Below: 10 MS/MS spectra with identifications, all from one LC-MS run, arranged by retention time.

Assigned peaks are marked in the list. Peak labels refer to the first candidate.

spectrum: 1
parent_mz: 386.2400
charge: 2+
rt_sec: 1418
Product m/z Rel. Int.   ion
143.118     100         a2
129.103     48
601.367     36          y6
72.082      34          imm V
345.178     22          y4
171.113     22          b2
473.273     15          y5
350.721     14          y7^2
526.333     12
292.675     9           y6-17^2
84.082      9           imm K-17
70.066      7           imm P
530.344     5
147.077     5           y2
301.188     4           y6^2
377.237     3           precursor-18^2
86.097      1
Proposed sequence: AVKKPTAG
Certainty: high
Modified residues: none | Monoisotopic mass: 770.4650 Da | Precursor error: +0.5 ppm | Backbone bonds with an ion: 5 of 7 | From protein: DUF2934 domain-containing protein (PP_4054, Q88FN5) | Position in protein: 87-94 | Residues the ladder does not order: P5-T6, A7-G8

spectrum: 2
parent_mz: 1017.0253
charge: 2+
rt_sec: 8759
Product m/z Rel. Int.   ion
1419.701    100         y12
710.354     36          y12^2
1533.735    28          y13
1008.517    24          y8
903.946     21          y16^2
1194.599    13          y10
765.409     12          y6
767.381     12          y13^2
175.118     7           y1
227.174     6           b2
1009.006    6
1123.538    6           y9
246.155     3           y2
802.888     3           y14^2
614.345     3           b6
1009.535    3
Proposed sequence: LLTTANPQADKDMQLFAR
Certainty: high
Modified residues: none | Monoisotopic mass: 2032.0412 Da | Precursor error: -2.5 ppm | Backbone bonds with an ion: 10 of 17 | From protein: Biotin synthase (bioB, Q88QX2) | Position in protein: 296-313 | Residues the ladder does not order: P7-Q8, K11-D12, M13-F16

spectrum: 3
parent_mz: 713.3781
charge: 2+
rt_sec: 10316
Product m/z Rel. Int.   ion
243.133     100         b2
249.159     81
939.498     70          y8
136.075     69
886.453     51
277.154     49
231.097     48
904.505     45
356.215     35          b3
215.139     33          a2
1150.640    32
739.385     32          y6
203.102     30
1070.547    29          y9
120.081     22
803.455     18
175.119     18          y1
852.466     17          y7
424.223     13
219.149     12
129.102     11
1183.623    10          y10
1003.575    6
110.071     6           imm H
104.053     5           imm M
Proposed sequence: LELMSIENALHR
Certainty: high
Modified residues: none | Monoisotopic mass: 1424.7446 Da | Precursor error: -2.1 ppm | Backbone bonds with an ion: 6 of 11 | From protein: Exopolyphosphatase (ppx, Q88CG5) | Position in protein: 196-207 | Residues the ladder does not order: L1-E2, E7-H11

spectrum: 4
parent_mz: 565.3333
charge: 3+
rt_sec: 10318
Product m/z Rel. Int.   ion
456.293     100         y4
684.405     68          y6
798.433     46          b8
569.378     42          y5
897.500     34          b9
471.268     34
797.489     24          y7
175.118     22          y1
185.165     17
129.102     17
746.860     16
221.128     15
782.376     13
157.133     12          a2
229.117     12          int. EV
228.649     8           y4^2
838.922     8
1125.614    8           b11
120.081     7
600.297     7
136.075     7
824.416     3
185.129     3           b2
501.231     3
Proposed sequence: ALLKGDAEVLDLPAIR
Certainty: fairly high
Modified residues: none | Monoisotopic mass: 1692.9774 Da | Precursor error: +0.4 ppm | Backbone bonds with an ion: 7 of 15 | From protein: DUF2797 domain-containing protein (PP_2016, Q88LB9) | Position in protein: 172-187 | Residues the ladder does not order: A1-L2, L3-E8, P13-I15

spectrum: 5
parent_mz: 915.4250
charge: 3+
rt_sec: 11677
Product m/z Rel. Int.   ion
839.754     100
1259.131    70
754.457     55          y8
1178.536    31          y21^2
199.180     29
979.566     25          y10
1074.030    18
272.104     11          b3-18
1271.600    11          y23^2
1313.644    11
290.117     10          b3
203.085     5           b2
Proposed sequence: AMSVGDEFFFYHSSC[+57.0215]PQPGIAGIAR
Certainty: fairly high
Modified residues: carbamidomethylation on C15 | Monoisotopic mass: 2743.2523 Da | Precursor error: +0.3 ppm | Backbone bonds with an ion: 5 of 24 | From protein: EVE domain-containing protein (PP_5205, Q88CH6) | Position in protein: 40-64 | Residues the ladder does not order: A1-M2, G5-C15, P16-Q17, P18-R25

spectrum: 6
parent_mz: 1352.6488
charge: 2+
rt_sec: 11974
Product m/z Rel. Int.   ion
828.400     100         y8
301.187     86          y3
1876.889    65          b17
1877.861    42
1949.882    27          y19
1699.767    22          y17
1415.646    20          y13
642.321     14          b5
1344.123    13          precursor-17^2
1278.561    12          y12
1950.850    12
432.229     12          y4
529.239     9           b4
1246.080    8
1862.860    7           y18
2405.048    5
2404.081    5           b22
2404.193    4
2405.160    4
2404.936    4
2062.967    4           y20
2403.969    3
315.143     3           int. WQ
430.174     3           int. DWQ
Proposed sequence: VDWQLLSYGGAVHSFTDPNANMPGK
Certainty: fairly high
Modified residues: none | Monoisotopic mass: 2703.2751 Da | Precursor error: +2.9 ppm | Backbone bonds with an ion: 10 of 24 | From protein: Dienelactone hydrolase family protein (PP_4178, Q88FC0) | Position in protein: 192-216 | Residues the ladder does not order: V1-Q4, G9-V12, S14-D17, P18-N21, P23-K25

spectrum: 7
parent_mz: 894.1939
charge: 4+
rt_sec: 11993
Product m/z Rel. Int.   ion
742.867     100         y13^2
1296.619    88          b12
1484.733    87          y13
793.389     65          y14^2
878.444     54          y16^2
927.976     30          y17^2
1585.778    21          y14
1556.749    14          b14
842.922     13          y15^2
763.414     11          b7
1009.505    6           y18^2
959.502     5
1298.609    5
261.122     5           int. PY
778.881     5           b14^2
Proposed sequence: SSYGVLRPFSSDPYYVAVTPDESFALDATKYK
Certainty: fairly high
Modified residues: none | Monoisotopic mass: 3572.7351 Da | Precursor error: +3.2 ppm | Backbone bonds with an ion: 8 of 31 | From protein: Uncharacterized protein (PP_1246, Q88NG3) | Position in protein: 332-363 | Residues the ladder does not order: S1-R7, P8-D12, P13-Y14, P20-K32

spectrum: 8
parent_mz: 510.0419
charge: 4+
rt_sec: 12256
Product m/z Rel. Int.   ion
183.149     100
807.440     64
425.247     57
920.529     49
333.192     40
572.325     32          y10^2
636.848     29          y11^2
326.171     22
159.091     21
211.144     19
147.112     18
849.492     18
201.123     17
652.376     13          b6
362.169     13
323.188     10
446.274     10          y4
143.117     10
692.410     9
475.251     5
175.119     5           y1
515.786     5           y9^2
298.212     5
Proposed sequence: DRLPVALELEADRLASLR
Certainty: fairly high
Modified residues: none | Monoisotopic mass: 2036.1378 Da | Precursor error: +0.3 ppm | Backbone bonds with an ion: 6 of 17 | From protein: Processin peptidase (PP_5112, Q88CR8) | Position in protein: 121-138 | Residues the ladder does not order: D1-A6, E10-L14, A15-L17

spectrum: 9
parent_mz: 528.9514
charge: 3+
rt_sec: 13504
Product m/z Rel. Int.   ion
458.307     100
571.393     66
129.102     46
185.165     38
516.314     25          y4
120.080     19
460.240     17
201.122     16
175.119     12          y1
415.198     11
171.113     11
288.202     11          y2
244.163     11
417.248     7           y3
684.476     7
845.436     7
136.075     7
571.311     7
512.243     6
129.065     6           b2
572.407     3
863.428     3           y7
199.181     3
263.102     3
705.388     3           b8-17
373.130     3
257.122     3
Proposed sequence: AGNPLGLVDTMVELR
Certainty: fairly high
Modified residues: none | Monoisotopic mass: 1583.8341 Da | Precursor error: -1.1 ppm | Backbone bonds with an ion: 6 of 14 | From protein: Flagellar brake protein YcgR (ycgR, Q88EQ6) | Position in protein: 186-200 | Residues the ladder does not order: A1-G2, N3-V8, D9-M11

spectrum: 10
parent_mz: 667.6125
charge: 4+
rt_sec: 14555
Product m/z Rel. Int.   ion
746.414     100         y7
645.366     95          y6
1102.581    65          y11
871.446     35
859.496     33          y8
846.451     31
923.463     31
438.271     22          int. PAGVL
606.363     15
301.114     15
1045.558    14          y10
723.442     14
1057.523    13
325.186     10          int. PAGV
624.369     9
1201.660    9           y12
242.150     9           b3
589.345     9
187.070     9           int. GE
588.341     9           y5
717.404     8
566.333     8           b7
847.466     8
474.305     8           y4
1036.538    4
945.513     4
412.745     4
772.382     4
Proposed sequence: AGIPAGVLSVVTGSAGEVGGELTGNSLVR
Certainty: fairly high
Modified residues: none | Monoisotopic mass: 2666.4239 Da | Precursor error: -1.1 ppm | Backbone bonds with an ion: 10 of 28 | From protein: Glutarate-semialdehyde dehydrogenase (davD, Q88RC0) | Position in protein: 199-227 | Residues the ladder does not order: A1-I3, P4-V7, L8-E17, G20-E21, S26-R29

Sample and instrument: Derived from Pseudomonas putida KT2440. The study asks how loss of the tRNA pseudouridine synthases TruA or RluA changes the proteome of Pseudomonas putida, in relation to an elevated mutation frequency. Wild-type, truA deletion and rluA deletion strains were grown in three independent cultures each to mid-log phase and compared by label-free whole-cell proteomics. Sample conditions: strain: PaW85 (KT2440 isogenic); material: whole cells; genotype: rluA deletion; medium: M9 glucose + casamino acids; time: mid-log phase. The digesting enzyme was trypsin. The experiment used LTQ Orbitrap XL as its mass spectrometer.